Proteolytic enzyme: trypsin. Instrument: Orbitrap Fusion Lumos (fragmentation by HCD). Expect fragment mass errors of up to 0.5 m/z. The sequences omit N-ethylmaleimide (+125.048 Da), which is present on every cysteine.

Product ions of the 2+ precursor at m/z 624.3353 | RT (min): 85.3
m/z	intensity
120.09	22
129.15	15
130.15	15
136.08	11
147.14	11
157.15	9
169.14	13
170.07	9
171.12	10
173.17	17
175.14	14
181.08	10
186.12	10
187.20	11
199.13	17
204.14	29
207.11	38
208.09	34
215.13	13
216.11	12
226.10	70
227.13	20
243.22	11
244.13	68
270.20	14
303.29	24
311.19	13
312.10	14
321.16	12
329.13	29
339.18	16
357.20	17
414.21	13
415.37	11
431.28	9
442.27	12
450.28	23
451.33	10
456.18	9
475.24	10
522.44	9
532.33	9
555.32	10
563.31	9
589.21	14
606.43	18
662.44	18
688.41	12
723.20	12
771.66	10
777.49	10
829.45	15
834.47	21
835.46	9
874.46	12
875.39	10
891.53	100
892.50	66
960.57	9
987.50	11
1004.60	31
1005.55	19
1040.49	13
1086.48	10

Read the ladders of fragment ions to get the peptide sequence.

Precursor: m/z 624.3353; charge: 2+; neutral mass: 1246.656 Da.

Start at 19.018 (water plus a proton) and follow the y series from the C-terminus:
y1 147.14: +128.12 = K/Q
y2 204.14: +57.00 = G
y3 303.29: +99.15 = V
y4 450.28: +146.99 = F
y5 563.31: +113.03 = L/I
y6 662.44: +99.13 = V
y7 777.49: +115.05 = D
y8 834.47: +56.98 = G
y9 891.53: +57.06 = G
y10 1004.60: +113.07 = L/I
Last y ion to whole peptide (MH+): 243.06 = a gap consistent with D + K/Q, or E + N, or G + W, or R + S

b ions read from the N-terminal end; the starting point is a proton (1.007):
b ion 157.15: +156.14 = a gap consistent with R, or G + V
b ion 244.13: +86.98 = S
b ion 357.20: +113.07 = L/I
b ion 414.21: +57.01 = G

That gives {156.14}SLGGDVLFVG(K/Q); these steps do not settle the rest. L stands for leucine or isoleucine, which have the same mass.

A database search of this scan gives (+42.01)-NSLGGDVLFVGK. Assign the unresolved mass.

Gap 156.14 -> (+42.01)-N (156.053)
Peptide mass: 1246.656 Da (calculated).

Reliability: fairly high, 90%
Peaks accounted for:
y1 147.14
y2 204.14
y3 303.29
y4 450.28
y5 563.31
y6 662.44
y7 777.49
y8 834.47
y9 891.53
y10 1004.60
b1 157.15
b2 244.13
b3 357.20
b4 414.21
y2-H2O 186.12
y9-NH3 874.46
b2-H2O 226.10
b3-H2O 339.18
a3 329.13
y1-H2O or a1 129.15
immonium F 120.09
y8 iso1 835.46
y9 iso1 892.50
y10 iso1 1005.55